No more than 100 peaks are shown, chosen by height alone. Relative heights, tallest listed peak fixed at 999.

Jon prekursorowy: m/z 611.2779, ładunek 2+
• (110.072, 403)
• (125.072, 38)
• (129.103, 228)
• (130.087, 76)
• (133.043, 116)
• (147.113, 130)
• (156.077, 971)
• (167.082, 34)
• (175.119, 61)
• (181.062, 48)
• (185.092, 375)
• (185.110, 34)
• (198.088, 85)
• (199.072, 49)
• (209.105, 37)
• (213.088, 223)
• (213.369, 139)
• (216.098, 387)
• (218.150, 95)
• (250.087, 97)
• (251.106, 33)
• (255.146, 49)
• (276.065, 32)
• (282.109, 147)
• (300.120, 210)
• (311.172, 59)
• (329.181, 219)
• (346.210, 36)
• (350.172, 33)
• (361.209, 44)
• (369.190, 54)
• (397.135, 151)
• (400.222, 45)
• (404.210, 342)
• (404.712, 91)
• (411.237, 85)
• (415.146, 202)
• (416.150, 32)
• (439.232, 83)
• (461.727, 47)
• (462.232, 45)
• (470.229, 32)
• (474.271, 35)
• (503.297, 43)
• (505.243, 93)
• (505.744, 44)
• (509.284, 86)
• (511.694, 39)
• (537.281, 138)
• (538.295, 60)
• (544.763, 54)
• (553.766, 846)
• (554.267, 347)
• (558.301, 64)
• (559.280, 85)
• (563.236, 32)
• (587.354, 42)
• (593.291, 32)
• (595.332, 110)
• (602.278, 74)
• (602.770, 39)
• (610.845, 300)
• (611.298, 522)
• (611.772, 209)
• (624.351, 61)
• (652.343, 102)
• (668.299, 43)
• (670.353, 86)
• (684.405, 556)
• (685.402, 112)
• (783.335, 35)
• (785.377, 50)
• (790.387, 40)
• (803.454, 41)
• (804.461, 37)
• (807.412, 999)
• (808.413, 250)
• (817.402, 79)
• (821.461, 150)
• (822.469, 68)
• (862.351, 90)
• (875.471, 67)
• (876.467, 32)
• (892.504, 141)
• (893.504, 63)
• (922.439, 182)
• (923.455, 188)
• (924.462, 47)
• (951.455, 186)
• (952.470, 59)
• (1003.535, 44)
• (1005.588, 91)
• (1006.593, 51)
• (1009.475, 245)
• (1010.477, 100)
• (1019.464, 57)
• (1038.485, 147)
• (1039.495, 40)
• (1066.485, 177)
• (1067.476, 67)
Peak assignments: 156.077 (y1); 255.146 (y2); 439.232 (y4); 595.332 (y5); 807.412 (y7); 404.210 (y7^2); 922.439 (y8); 461.727 (y8^2); 1009.475 (y9); 505.243 (y9^2); 553.766 (y10^2); 213.088 (b2); 300.120 (b3); 415.146 (b4); 783.335 (b7); 1066.485 (b10); 790.387 (y7-NH3); 544.763 (y10-H2O^2); 282.109 (b3-H2O); 397.135 (b4-H2O); 185.092 (a2); 1038.485 (a10); 602.278 (precursor-H2O^2); 602.770 (precursor-NH3^2); 369.190 (internal PDR); 652.343 (internal PDRPSV); 668.299 (internal PSDPDR); 110.072 (imm. H); 404.712 (y7^2 M+1); 416.150 (b4 M+1); 462.232 (y8^2 M+1); 505.744 (y9^2 M+1); 554.267 (y10^2 M+1); 808.413 (y7 M+1); 1010.477 (y9 M+1); 1039.495 (a10 M+1)
Best match: DPSDPDRPSVH, secure, 99%
Modifications: none
Intensity explained: 54%
Backbone bonds with an ion: 8 of 10
Source protein: Kynureninase (kynu, A0A0R4IQY2)
Location: 371-381
Species: Danio rerio
Observed mass: 1220.541 Da
Residues the ladder does not order: P5-D6, P8-S9

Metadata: organism=Danio rerio. Experimental condition: material: gastrointestinal tract. Cleavage enzyme: trypsin. Acquisition details: instrument Q Exactive HF, fragmentation HCD.